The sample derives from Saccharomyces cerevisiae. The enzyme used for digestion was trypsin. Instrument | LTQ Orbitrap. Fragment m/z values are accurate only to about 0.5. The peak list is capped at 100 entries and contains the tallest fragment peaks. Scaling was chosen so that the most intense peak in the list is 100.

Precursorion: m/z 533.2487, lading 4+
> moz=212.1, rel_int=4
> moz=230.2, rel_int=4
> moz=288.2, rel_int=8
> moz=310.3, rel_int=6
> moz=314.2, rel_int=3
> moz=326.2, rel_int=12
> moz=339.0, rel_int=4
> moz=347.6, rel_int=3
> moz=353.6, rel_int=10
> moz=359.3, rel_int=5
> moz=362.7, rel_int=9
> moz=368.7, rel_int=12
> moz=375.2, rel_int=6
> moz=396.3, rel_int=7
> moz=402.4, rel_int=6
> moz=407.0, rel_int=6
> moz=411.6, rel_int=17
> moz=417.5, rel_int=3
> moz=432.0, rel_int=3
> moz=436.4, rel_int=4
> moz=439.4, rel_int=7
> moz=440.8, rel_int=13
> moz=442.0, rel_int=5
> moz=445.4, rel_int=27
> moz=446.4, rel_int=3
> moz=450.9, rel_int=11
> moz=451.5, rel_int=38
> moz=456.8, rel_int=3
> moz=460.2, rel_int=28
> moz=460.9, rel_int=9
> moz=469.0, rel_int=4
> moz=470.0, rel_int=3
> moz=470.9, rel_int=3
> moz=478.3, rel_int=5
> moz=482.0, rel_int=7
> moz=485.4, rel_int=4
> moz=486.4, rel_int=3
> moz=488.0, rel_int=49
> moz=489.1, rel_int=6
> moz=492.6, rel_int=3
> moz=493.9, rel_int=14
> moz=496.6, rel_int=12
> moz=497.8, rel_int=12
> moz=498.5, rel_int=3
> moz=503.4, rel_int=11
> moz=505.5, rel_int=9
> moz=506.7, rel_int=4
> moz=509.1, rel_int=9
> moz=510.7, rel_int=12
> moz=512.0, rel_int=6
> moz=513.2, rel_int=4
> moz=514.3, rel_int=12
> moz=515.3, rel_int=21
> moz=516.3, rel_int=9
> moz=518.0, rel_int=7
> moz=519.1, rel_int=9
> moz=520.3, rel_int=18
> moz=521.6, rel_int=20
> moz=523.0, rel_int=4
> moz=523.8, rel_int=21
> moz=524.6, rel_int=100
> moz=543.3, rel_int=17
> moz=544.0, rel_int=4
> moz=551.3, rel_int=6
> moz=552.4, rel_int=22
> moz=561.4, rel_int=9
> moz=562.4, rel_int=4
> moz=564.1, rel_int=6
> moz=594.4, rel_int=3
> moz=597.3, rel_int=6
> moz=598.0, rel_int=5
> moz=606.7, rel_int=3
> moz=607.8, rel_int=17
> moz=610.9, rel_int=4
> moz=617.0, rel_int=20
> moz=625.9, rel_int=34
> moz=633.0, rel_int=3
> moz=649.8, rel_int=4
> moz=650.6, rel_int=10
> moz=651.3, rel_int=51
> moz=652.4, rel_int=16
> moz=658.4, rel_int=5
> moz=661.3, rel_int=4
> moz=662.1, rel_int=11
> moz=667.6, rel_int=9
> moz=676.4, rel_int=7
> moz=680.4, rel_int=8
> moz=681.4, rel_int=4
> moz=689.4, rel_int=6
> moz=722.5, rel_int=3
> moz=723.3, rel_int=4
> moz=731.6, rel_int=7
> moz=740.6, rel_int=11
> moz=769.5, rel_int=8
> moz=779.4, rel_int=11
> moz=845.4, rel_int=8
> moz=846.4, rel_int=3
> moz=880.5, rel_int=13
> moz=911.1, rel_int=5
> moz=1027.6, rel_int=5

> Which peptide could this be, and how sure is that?
HGHNETDQPSFTQPLMYK [99%]

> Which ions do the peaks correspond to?
* 310.3 = y2
* 651.3 = y5
* 326.2 = y5++
* 779.4 = y6
* 880.5 = y7
* 440.8 = y7++
* 1027.6 = y8
* 514.3 = y8++
* 460.2 = b8++
* 509.1 = b9++
* 552.4 = b10++
* 368.7 = b10+++
* 625.9 = b11++
* 451.5 = b12+++
* 740.6 = b13++
* 845.4 = b15++
* 607.8 = b16+++
* 543.3 = b10-H2O++
* 652.4 = y5 isotope

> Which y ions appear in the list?
y2, y5, y6, y7 and y8.